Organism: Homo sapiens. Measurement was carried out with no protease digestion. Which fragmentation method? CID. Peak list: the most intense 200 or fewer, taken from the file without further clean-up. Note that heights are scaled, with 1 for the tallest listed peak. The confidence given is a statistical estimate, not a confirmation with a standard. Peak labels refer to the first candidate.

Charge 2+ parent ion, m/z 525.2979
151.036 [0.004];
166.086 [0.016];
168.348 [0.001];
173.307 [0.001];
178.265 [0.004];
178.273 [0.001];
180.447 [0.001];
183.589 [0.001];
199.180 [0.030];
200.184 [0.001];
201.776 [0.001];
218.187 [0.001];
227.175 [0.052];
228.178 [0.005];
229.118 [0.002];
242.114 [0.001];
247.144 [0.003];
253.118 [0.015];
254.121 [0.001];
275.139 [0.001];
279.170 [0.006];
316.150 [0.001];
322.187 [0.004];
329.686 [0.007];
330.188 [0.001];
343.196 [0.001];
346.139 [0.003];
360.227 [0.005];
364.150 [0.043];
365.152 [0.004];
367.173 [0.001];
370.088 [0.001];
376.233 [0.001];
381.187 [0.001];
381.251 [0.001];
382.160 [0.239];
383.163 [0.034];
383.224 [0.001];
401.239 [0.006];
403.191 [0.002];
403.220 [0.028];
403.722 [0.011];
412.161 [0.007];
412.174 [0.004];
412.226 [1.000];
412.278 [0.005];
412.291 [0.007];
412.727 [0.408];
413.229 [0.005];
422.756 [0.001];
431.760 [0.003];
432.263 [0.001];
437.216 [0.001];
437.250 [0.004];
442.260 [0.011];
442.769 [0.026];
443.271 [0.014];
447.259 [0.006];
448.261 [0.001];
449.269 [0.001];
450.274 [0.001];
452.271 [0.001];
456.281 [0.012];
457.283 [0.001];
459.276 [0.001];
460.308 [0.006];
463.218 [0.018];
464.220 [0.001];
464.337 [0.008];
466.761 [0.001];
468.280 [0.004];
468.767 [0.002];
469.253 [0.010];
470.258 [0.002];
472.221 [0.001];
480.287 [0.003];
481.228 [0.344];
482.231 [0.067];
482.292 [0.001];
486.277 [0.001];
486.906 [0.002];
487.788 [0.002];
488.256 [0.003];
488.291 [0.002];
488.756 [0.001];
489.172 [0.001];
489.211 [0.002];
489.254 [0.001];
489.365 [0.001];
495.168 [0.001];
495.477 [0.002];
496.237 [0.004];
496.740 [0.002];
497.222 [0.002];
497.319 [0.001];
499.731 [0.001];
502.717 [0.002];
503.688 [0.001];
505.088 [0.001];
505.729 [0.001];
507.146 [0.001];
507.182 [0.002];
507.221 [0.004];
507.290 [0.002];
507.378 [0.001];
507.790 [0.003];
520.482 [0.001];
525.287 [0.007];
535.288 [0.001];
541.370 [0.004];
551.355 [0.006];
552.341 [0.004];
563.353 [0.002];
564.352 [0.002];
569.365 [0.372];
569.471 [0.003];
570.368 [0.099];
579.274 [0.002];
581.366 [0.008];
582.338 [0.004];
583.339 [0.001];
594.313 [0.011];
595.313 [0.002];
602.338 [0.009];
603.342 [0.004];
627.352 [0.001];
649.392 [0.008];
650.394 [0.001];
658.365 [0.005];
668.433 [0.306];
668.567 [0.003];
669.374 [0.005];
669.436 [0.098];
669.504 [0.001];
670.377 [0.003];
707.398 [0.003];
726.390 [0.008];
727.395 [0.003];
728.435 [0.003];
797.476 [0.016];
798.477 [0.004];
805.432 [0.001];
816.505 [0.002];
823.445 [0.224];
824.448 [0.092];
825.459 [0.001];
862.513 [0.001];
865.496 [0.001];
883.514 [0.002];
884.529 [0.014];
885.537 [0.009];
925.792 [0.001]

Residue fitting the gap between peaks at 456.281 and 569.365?
Subtraction gives 113.084, which matches the residue mass of leucine or isoleucine (L/I) (113.084).

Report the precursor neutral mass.
Computed: 1048.581 Da. Method: (m/z − 1.00728) × 2.

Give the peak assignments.
y1 = 166.086, y2 = 253.118, y3 = 382.160, y4 = 481.228, y5 = 594.313, y6 = 707.398, b3 = 343.196, b4 = 456.281, b5 = 569.365, b6 = 668.433, b7 = 797.476, y3-H2O = 364.150, y4-H2O = 463.218, b5-H2O = 551.355, b5-NH3 = 552.341, a5 = 541.370, internal-VE = 229.118, internal-VES = 316.150, y2 13C = 254.121, y3-H2O 13C = 365.152, y3 13C = 383.163, b4 13C = 457.283, y4-H2O 13C = 464.220, y4 13C = 482.231, b5 13C = 570.368, y5 13C = 595.313, b6 13C = 669.436, b7 13C = 798.477

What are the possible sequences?
ITQLIVESF
Confidence: 99%
Apparently also in the isolation window: ILPGSLFRF (2+, m/z 525.31): b2 = 227.175, y2 = 322.187, b4 = 381.251, b5 = 468.280, y3 = 469.253, b6 = 581.366, y4 = 582.338, y5 = 669.374, y6 = 726.390, b7 = 728.435, y7 = 823.445, b8 = 884.529